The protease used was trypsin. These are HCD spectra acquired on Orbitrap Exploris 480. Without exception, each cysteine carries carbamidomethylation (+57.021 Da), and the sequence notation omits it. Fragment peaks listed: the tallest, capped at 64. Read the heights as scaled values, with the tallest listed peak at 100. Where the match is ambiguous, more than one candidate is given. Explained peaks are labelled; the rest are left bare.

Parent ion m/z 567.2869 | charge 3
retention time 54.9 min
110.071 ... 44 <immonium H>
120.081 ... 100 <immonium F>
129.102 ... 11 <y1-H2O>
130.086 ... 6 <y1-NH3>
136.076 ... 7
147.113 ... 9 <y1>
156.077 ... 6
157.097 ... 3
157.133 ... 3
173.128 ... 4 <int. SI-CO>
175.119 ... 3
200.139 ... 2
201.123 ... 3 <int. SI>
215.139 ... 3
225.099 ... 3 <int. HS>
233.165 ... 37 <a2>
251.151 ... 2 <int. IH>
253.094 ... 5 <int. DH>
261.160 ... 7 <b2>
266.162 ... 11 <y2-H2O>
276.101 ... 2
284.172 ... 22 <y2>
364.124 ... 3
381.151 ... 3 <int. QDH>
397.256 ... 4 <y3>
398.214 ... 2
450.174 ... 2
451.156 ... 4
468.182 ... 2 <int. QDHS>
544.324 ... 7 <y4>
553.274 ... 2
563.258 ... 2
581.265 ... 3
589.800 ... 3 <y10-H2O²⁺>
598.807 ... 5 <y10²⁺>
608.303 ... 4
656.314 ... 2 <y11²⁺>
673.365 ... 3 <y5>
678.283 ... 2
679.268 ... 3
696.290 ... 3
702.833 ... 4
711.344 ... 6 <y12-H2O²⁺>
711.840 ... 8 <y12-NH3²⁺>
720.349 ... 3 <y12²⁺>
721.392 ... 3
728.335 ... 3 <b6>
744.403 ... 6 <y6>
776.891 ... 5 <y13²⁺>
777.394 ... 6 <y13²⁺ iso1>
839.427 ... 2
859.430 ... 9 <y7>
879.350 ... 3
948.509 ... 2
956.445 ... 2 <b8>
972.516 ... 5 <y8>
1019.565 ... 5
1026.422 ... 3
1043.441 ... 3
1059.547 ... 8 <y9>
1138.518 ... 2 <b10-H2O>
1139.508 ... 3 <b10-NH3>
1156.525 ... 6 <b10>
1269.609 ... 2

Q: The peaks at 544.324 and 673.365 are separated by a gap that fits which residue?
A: The residue mass of glutamate (E) is 129.043, which matches the gap of 129.041.

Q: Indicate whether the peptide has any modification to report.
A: No, none to report.

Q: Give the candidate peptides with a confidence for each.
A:
1) FLQDHSIDAEFIHK	0.99